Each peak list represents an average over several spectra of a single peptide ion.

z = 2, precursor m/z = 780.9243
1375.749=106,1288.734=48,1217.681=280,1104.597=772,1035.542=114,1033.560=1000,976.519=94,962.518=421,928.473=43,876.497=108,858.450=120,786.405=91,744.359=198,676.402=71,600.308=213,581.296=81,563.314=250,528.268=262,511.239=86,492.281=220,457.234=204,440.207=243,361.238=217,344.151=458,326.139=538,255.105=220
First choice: NASAIAASQALAMITK
Assignment confidence: 0.99
Modified residues: none | Formula: C66H117N19O22S | Share of listed intensity explained: 87% | Bonds covered: 10 of 15 | Residues whose order the peaks leave open: N1-A2, S8-A10, I14-K16
Ion assignments: [(255.105, "b_3-H2O"), (326.139, "b_4-H2O"), (344.151, "b_4"), (361.238, "y_3"), (440.207, "b_5-NH3"), (457.234, "b_5"), (492.281, "y_4"), (511.239, "b_6-NH3"), (528.268, "b_6"), (563.314, "y_5"), (581.296, "b_7-H2O"), (676.402, "y_6"), (858.450, "y_8-NH3"), (962.518, "y_9"), (1033.560, "y_10"), (1104.597, "y_11"), (1217.681, "y_12"), (1288.734, "y_13"), (1375.749, "y_14")]

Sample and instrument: Derived from Zea mays. Peptide fragmentation: CID.